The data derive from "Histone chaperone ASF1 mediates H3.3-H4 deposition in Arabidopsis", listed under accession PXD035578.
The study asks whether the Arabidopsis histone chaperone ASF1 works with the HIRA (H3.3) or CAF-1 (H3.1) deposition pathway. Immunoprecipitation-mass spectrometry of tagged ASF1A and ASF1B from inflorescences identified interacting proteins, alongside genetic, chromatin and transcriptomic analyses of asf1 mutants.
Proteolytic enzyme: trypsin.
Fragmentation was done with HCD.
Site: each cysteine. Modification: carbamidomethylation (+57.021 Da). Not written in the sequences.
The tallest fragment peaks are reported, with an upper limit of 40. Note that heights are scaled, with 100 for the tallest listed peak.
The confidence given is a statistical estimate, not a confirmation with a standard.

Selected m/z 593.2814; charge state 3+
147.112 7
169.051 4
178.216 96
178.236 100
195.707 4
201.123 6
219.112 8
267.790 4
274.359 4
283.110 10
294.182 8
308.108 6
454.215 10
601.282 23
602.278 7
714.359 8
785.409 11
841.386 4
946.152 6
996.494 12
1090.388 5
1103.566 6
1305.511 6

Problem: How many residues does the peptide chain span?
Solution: Residues: 14.

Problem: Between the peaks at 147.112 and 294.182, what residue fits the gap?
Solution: The residue mass of phenylalanine (F) is 147.068, which matches the gap of 147.070.

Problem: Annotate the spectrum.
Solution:
* 147.112 = y1+ +K
* 294.182 = y2+ +F
* 454.215 = y3+ +C
* 601.282 = y4+ +F
* 714.359 = y5+ +I
* 785.409 = y6+ +A
* 996.494 = y8+ +PN
* 283.110 = a2+

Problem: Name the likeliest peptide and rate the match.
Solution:
* M(+15.99)YEVKDPNAIFCFK (99%)